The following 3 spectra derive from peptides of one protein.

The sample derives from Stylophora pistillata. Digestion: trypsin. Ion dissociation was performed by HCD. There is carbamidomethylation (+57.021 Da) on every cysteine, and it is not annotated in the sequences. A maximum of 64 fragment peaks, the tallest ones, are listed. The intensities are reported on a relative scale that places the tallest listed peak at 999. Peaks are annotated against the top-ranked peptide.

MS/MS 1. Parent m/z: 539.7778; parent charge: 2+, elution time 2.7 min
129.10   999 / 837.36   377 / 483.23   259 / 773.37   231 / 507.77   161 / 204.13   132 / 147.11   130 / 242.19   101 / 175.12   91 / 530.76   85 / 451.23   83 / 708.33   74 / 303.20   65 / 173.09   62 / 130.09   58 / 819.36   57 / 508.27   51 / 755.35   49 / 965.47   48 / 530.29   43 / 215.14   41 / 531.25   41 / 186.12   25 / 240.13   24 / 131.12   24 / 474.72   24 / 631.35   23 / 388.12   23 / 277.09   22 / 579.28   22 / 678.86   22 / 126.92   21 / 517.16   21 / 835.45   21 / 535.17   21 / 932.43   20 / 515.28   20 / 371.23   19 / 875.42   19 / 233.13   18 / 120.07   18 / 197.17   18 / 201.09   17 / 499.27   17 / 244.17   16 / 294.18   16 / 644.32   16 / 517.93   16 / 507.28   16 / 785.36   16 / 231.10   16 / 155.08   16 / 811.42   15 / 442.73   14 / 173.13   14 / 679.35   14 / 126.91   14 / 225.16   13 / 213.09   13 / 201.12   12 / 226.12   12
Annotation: 147.11: y1; 204.13: y2; 303.20: y3; 579.28: y5; 708.33: y6; 837.36: y7; 965.47: y8; 483.23: y8^2; 242.19: b2; 371.23: b3; 875.42: b7; 932.43: b8; 129.10: y1-H2O; 130.09: y1-NH3; 186.12: y2-H2O; 515.28: y5-CH4SO; 644.32: y6-CH4SO; 773.37: y7-CH4SO; 819.36: y7-H2O; 451.23: y8-CH4SO^2; 474.72: y8-NH3^2; 225.16: b2-NH3; 811.42: b7-CH4SO; 507.77: p-CH4SO^2; 530.76: p-H2O^2; 531.25: p-NH3^2; 535.17: int EEM(+15.99)E
Candidate peptides:
- LKEEM(+15.99)EVGK (0.99)

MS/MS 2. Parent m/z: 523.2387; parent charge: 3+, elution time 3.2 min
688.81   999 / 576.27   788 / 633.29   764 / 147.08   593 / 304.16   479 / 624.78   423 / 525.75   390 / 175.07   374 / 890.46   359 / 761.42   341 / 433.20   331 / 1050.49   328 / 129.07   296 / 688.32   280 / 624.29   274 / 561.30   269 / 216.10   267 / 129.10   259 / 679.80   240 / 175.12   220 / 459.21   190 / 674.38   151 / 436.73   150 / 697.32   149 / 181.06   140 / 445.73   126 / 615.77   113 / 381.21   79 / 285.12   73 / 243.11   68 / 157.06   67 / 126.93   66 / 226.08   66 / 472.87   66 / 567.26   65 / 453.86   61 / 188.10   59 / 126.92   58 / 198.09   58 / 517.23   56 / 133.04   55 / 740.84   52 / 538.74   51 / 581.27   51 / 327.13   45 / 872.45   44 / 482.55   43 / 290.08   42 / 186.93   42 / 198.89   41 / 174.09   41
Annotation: 175.12: y1; 304.16: y2; 433.20: y3; 561.30: y4; 674.38: y5; 761.42: y6; 381.21: y6^2; 890.46: y7; 445.73: y7^2; 1050.49: y8; 525.75: y8^2; 576.27: y9^2; 633.29: y10^2; 697.32: y11^2; 740.84: y12^2; 175.07: b2; 872.45: y7-H2O; 436.73: y7-H2O^2; 567.26: y9-H2O^2; 624.29: y10-H2O^2; 624.78: y10-NH3^2; 688.32: y11-H2O^2; 688.81: y11-NH3^2; 157.06: b2-H2O; 285.12: b3-H2O; 147.08: a2; 517.23: p-H2O^3; 188.10: int SQ-CO; 198.09: int SQ-H2O; 216.10: int SQ; 243.11: int QN; 290.08: int CE; 133.04: immonium C(cam)
Candidate peptides:
- SSQNTCESLKEER (0.99)

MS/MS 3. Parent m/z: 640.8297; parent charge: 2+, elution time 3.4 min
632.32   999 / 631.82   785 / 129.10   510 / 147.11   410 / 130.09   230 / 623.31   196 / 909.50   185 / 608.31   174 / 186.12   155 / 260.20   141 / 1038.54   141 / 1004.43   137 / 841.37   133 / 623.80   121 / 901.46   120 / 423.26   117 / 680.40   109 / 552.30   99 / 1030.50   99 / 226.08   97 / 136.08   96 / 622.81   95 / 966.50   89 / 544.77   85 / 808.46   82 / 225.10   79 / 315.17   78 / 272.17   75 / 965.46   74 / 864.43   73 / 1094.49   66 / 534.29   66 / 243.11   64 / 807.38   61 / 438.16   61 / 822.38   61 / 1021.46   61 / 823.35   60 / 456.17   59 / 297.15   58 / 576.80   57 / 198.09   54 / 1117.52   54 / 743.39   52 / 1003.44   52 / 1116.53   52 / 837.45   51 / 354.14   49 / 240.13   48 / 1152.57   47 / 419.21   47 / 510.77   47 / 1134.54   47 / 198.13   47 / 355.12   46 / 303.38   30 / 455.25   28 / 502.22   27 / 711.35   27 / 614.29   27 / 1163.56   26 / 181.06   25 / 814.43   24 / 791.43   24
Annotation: 147.11: y1; 260.20: y2; 423.26: y3; 552.30: y4; 680.40: y5; 808.46: y6; 909.50: y7; 455.25: y7^2; 1038.54: y8; 1152.57: y9; 576.80: y9^2; 243.11: b2; 1021.46: b8; 1134.54: b9; 129.10: y1-H2O; 130.09: y1-NH3; 534.29: y4-H2O; 791.43: y6-NH3; 510.77: y8-H2O^2; 225.10: b2-H2O; 226.08: b2-NH3; 354.14: b3-H2O; 355.12: b3-NH3; 456.17: b4-NH3; 711.35: b6-H2O; 841.37: b7-NH3; 1003.44: b8-H2O; 1004.43: b8-NH3; 502.22: b8-H2O^2; 1116.53: b9-H2O; 1117.52: b9-NH3; 631.82: p-H2O^2; 632.32: p-NH3^2; 136.08: immonium Y
Candidate peptides:
- QNETQKEYIK (0.99)

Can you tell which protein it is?
Uncharacterized protein (AWC38_SpisGene1471, A0A2B4SYK6).